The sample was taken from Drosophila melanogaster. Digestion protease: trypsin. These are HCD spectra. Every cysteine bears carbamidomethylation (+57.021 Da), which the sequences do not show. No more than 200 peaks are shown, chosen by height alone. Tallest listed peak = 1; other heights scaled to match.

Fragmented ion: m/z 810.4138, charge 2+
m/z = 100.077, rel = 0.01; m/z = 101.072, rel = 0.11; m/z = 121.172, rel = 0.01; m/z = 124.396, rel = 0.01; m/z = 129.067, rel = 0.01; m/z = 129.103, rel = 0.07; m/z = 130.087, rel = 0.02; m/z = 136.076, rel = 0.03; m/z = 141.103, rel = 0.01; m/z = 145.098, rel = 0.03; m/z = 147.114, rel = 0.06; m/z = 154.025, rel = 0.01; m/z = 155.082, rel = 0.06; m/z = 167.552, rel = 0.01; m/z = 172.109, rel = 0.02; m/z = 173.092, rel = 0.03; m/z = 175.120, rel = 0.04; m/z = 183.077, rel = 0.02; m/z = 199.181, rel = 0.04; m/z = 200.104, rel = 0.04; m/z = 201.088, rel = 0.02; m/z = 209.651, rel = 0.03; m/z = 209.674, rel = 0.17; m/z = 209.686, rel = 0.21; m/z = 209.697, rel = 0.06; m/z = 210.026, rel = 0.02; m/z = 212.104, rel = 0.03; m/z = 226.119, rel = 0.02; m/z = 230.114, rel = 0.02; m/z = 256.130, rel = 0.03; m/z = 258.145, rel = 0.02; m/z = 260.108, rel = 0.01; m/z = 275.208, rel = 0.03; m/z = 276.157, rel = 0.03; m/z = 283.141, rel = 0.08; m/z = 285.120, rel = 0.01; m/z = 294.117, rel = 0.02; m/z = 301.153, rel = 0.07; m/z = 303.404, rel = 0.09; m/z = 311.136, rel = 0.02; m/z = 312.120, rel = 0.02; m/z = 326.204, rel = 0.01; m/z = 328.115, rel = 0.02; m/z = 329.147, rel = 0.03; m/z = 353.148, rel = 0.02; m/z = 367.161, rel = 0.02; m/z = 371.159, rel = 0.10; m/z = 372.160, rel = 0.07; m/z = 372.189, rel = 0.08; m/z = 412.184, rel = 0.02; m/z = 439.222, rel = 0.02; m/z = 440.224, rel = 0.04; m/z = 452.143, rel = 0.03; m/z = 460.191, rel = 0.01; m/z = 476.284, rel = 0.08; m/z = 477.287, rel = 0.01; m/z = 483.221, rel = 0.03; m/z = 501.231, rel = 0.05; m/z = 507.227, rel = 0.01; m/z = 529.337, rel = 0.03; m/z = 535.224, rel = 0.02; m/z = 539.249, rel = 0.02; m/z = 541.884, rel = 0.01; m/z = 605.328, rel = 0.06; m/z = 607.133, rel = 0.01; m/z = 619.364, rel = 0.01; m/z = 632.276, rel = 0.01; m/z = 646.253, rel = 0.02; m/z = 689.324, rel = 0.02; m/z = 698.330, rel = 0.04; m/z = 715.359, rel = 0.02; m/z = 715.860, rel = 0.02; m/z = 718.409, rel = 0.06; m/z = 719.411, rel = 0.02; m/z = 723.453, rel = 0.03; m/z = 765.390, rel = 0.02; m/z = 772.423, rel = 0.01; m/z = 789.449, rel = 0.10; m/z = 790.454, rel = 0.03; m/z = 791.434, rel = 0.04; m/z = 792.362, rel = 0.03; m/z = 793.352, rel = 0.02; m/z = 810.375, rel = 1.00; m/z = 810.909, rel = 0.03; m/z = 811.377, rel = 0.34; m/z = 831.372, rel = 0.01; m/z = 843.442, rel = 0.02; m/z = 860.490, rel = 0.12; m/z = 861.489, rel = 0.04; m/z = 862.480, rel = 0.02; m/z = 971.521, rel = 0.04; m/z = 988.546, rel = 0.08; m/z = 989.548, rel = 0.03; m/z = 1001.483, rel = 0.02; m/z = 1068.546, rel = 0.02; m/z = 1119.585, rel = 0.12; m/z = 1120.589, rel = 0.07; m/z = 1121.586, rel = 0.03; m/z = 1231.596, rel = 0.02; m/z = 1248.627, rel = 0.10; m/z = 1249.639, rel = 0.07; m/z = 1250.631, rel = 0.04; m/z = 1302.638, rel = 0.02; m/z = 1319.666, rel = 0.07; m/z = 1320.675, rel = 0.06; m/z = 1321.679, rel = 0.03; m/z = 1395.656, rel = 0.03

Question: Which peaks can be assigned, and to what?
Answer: {"147.11": "y1", "275.21": "y2", "476.28": "y4", "605.33": "y5", "718.41": "y6", "789.45": "y7", "860.49": "y8", "988.55": "y9", "1119.59": "y10", "1248.63": "y11", "1319.67": "y12", "173.09": "b2", "301.15": "b3", "372.19": "b4", "501.23": "b5", "632.28": "b6", "831.37": "b8", "129.10": "y1-18", "130.09": "y1-17", "772.42": "y7-17", "971.52": "y9-17", "1231.60": "y11-17", "1302.64": "y12-17", "715.36": "y13-18(2+)", "155.08": "b2-18", "283.14": "b3-18", "483.22": "b5-18", "145.10": "a2", "172.11": "int. QA-28", "183.08": "int. AE-18", "200.10": "int. QA", "201.09": "int. AE", "212.10": "int. TQ-18", "230.11": "int. TQ", "260.11": "int. MQ", "311.14": "int. QAE-18", "329.15": "int. QAE", "460.19": "int. QAEM", "101.07": "imm. Q", "477.29": "y4 isotope", "715.86": "y13-18(2+) isotope", "719.41": "y6 isotope", "790.45": "y7 isotope", "861.49": "y8 isotope", "989.55": "y9 isotope", "1120.59": "y10 isotope", "1121.59": "y10 2nd isotope", "1249.64": "y11 isotope", "1320.68": "y12 isotope", "1321.68": "y12 2nd isotope"}

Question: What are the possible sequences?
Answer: ATQAEMQAALESNKK
Posterior probability: 99%